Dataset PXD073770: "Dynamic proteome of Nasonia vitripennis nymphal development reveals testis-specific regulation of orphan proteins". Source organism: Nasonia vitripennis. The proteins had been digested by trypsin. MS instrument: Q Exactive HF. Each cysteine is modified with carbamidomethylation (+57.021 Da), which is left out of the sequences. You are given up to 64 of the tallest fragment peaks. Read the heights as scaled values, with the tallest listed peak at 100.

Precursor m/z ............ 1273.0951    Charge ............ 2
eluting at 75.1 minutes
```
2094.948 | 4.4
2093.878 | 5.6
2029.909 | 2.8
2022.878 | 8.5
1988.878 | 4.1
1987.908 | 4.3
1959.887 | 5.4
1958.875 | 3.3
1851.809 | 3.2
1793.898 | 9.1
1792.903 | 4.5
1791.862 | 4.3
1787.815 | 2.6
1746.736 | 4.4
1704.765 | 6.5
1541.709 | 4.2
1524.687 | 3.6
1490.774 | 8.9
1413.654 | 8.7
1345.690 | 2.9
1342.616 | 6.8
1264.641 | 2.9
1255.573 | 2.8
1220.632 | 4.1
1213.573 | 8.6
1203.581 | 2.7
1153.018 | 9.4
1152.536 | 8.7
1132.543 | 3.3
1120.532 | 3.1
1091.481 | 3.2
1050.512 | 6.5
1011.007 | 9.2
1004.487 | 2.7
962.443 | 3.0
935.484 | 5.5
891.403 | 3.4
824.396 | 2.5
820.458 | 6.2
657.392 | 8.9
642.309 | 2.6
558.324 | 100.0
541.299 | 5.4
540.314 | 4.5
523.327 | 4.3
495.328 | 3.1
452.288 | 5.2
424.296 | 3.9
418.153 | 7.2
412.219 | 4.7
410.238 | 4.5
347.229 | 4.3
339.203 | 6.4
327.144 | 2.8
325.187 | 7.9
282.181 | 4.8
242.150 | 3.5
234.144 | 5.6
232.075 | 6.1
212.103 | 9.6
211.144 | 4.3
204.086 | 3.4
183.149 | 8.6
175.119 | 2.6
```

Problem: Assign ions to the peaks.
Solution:
- y2, 234.144
- y3, 347.229
- y5, 558.324
- y6, 657.392
- y7, 820.458
- y8, 935.484
- y9, 1050.512
- y10, 1213.573
- y11, 1342.616
- y12, 1413.654
- y13, 1541.709
- y14, 1704.765
- y15, 1851.809
- y17, 2022.878
- y20^2, 1152.536
- b3, 242.150
- b4, 339.203
- b5, 452.288
- b6, 523.327
- b10, 1004.487
- b11, 1132.543
- b12, 1203.581
- y5-H2O, 540.314
- y5-NH3, 541.299
- y13-NH3, 1524.687
- y15-CH4SO, 1787.815
- y17-CH4SO, 1958.875
- y18-CH4SO, 2029.909
- y20-CH4SO^2, 1120.532
- b9-NH3, 824.396
- a6, 495.328
- internal PI-CO, 183.149
- internal PI, 211.144
- internal PN, 212.103
- internal API, 282.181
- internal PNI, 325.187
- internal PNIS, 412.219
- y17-CH4SO isotope, 1959.887

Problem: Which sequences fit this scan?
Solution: LGAPIAGNM(+15.99)YQAEYDDYVPNISK (99%)

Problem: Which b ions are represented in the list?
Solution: b3, b4, b5, b6, b10, b11 and b12.

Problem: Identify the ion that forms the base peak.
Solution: m/z 558.324 represents y5, namely the last 5 residues (PNISK), charge 1+.

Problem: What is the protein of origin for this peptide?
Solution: Uncharacterized protein (100124111, A0A7M7IUD7), residues 178 to 200.

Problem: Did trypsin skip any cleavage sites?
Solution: Zero missed sites.